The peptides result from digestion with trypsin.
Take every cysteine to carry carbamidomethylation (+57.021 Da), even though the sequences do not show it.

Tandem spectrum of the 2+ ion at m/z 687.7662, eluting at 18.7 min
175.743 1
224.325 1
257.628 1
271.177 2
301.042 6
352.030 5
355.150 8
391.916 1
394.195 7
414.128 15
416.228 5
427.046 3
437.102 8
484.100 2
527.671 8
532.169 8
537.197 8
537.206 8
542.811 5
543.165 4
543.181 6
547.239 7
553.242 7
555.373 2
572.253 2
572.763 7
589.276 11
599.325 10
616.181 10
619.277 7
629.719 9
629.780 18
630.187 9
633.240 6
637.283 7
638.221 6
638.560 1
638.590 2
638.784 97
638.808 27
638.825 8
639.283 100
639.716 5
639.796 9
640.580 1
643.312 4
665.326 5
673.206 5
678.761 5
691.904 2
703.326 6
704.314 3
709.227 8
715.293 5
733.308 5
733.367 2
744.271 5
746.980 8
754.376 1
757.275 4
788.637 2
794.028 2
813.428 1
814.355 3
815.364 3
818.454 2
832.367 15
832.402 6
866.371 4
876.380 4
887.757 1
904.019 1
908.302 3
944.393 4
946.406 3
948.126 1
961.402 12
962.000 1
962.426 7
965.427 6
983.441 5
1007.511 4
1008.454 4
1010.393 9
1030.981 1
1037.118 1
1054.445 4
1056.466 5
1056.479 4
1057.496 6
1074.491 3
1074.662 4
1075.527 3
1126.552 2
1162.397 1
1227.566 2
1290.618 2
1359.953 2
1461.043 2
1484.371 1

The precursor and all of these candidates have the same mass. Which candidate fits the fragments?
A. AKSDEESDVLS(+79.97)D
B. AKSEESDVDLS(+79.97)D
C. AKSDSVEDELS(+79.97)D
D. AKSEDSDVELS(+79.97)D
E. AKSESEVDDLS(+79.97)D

Result: D, AKSEDSDVELS(+79.97)D.

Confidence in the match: 99%
What each peak is:
ion	m/z
prec-H3PO4^2+ iso1	639.283
prec-H3PO4^2+	638.784
y3	414.128
b8	832.367
b9	961.402
y2	301.042
prec-H2O^2+	678.761
b7-H2O	715.293
b7	733.308
y4	543.165
b10-H2O	1056.479
b9-NH3	944.393
y6	757.275
b10	1074.491
b8-H2O	814.355
b8-H2O iso1	815.364
b11-H3PO4^2+	572.253